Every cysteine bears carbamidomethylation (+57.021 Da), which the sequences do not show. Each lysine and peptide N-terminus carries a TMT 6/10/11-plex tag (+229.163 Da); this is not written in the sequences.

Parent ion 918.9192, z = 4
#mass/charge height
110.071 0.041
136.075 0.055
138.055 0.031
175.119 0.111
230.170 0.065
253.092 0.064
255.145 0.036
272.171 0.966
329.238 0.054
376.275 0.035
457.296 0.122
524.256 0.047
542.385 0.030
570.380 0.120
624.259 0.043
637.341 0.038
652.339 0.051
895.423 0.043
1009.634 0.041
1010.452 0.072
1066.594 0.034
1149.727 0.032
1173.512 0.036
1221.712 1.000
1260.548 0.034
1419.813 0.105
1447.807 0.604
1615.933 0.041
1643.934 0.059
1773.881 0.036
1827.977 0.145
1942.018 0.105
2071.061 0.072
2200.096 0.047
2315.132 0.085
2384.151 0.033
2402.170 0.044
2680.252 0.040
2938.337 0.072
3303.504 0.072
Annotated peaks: y1 at 175.12, y2 at 272.17, y4 at 524.26, y5 at 637.34, y7 at 895.42, y8 at 1010.45, y9 at 1173.51, y10 at 1260.55, b1 at 329.24, b2 at 457.30, b3 at 570.38, b7 at 1009.63, b9 at 1221.71, b11 at 1447.81, b13 at 1643.93, y2-NH3 at 255.15, b15-H3PO4 at 1827.98, b16-H3PO4 at 1942.02, b17-H3PO4 at 2071.06, b18-H3PO4 at 2200.10, b19-H3PO4 at 2315.13, b20-H3PO4 at 2402.17, b22-H3PO4 at 2680.25, b24-H3PO4 at 2938.34, b27-H3PO4 at 3303.50, a3 at 542.39, a11 at 1419.81, a13 at 1615.93, int(HD) at 253.09, int(PVSRPD) at 652.34, immonium H at 110.07, immonium Y at 136.08, cleaved tag at 230.17
Match: VQIPVSRPDPEPVS[Phospho]DNEEDSYDEEIHDPR [0.99]
Mass error: +0.3 ppm
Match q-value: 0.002
From protein: Tight junction protein 1 (TJP1, Q07157)
Precursor neutral mass: 3671.648 Da
Stretches of unproven order: P4-R7, P8-D9, P10-E11, P12-V13, S14-D19, H26-D27

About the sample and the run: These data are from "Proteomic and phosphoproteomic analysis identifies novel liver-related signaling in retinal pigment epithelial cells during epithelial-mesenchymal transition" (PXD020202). The sample was sourced from Homo sapiens. Proteins were subjected to digestion with trypsin. Spectra were acquired on Q Exactive. The peak lists were processed by MaxQuant, which moves fragments of known charge to their 1+ m/z.